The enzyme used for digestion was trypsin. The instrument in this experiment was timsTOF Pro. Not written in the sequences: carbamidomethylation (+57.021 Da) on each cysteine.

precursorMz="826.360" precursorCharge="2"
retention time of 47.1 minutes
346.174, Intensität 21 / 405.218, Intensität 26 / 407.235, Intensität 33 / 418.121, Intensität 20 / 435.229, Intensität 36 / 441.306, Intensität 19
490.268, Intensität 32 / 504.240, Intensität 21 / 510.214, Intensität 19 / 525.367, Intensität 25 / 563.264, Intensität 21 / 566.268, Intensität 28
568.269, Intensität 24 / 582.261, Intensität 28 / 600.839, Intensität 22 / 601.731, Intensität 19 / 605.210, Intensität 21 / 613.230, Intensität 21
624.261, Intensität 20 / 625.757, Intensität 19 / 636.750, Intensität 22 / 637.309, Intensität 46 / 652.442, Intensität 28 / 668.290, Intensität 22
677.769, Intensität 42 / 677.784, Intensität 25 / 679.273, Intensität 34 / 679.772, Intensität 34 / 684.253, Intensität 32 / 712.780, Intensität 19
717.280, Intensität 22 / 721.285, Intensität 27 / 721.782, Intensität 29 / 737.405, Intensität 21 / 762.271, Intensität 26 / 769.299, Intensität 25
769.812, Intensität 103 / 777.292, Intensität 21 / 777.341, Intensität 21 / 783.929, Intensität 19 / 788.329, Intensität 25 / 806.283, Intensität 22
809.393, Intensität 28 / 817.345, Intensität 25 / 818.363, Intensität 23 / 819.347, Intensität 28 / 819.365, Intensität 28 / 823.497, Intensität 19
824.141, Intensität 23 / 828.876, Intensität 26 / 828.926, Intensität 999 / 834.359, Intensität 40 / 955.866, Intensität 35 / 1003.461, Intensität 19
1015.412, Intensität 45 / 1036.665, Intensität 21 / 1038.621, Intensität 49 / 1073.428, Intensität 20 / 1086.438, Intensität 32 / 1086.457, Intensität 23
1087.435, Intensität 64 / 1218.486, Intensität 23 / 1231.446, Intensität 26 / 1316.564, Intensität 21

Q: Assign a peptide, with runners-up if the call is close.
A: LPSHMACCLCQFK
Estimated probability: 0.99
Not ruled out: -

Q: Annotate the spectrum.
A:
405.218 y3-NH3+
407.235 a4+
435.229 b4+
566.268 b5+
582.261 y4+
637.309 b6+
677.784 y10++
679.772 b11++
712.780 y11-NH3++
721.285 y11++
721.782 y11++ 13C
769.812 y12++
817.345 precursor-H2O++
1015.412 y7+
1086.457 y8+

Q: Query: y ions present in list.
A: y4, y7, y8, y10, y11 and y12.

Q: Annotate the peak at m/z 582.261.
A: What appears at m/z 582.261 is y4+, namely the last 4 residues (CQFK), charge 1+.

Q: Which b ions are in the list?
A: b4, b5, b6 and b11.